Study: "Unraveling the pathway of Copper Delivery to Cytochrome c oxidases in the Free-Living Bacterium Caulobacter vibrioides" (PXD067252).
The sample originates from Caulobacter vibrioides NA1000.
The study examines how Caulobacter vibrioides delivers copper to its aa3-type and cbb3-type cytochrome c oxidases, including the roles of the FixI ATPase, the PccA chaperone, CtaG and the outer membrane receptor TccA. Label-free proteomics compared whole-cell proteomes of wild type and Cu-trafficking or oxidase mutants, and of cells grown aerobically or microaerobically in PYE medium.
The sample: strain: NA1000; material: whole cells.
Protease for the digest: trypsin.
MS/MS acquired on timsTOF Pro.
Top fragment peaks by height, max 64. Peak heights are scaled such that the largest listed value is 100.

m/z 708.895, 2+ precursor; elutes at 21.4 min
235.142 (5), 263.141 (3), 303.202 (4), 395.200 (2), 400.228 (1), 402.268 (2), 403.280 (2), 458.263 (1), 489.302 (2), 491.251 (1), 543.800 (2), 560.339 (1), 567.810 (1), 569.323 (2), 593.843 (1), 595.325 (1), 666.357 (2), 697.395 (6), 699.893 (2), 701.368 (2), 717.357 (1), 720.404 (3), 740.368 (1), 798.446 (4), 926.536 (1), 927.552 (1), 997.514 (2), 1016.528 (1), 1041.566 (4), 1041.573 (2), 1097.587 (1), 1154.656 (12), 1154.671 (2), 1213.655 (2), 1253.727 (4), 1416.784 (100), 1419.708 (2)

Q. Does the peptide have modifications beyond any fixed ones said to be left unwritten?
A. No modifications to list.

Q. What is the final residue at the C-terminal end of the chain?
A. Lysine (K)

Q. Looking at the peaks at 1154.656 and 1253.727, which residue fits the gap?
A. It works out to 99.071, which fits valine (V) (residue mass 99.068).

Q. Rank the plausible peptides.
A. YVLDKTHASVVGK, confident

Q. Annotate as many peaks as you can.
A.
- 235.142: a2
- 263.141: b2
- 303.202: y3
- 395.200: int(HASV)
- 402.268: y4
- 458.263: int(LDKT)
- 489.302: y5
- 491.251: b4
- 560.339: y6
- 569.323: y11-NH3++
- 697.395: y7
- 699.893: parent-H2O++
- 720.404: b6
- 798.446: y8
- 926.536: y9
- 997.514: b9-H2O
- 1041.566: y10
- 1154.656: y11
- 1213.655: b11
- 1253.727: y12
- 1416.784: parent

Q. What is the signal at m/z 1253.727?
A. Ion y12 is the peak at m/z 1253.727: the last 12 residues (VLDKTHASVVGK), charge 1+.

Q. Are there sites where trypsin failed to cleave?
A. 1 missed: after K5.